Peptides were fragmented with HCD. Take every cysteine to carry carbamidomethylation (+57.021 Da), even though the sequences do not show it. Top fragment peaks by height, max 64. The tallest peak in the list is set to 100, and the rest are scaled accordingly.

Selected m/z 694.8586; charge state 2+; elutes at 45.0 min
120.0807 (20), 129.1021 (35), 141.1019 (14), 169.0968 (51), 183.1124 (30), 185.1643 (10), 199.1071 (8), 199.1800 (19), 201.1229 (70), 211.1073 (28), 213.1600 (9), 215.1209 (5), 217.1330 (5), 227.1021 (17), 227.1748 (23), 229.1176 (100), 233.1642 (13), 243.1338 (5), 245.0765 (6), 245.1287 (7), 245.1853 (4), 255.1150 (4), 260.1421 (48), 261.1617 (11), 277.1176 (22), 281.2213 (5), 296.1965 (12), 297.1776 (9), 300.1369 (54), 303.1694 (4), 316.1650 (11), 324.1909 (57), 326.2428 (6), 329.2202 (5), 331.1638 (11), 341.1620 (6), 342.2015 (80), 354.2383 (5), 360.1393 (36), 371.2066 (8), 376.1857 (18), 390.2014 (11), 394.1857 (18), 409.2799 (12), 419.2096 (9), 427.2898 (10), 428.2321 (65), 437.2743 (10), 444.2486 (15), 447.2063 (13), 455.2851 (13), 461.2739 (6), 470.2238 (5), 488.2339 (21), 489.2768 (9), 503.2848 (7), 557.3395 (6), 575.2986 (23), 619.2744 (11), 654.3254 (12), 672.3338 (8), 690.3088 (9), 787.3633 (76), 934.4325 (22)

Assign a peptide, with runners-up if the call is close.
  EVLLFPAMKPED, 99%

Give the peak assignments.
360.1393 -> y3, 488.2339 -> y4, 619.2744 -> y5, 690.3088 -> y6, 787.3633 -> y7, 394.1857 -> y7^2, 934.4325 -> y8, 229.1176 -> b2, 342.2015 -> b3, 455.2851 -> b4, 245.0765 -> y2-18, 470.2238 -> y4-18, 211.1073 -> b2-18, 324.1909 -> b3-18, 437.2743 -> b4-18, 201.1229 -> a2, 427.2898 -> a4, 141.1019 -> internal PA-28, 169.0968 -> internal PA, 185.1643 -> internal VL-28, 199.1071 -> internal PE-28, 199.1800 -> internal LL-28, 213.1600 -> internal VL, 217.1330 -> internal FP-28, 227.1021 -> internal PE, 227.1748 -> internal LL, 233.1642 -> internal LF-28, 245.1287 -> internal FP, 260.1421 -> internal MK, 261.1617 -> internal LF, 300.1369 -> internal PAM, 316.1650 -> internal FPA, 326.2428 -> internal VLL, 428.2321 -> internal PAMK, 447.2063 -> internal FPAM, 654.3254 -> internal PAMKPE, 120.0807 -> F immonium

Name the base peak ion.
It is b2 at m/z 229.1176: the first 2 residues (EV), charge 1+.

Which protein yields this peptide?
Lysine--tRNA ligase (KARS1, Q15046), residues 566 to 577.

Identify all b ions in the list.
b2, b3 and b4.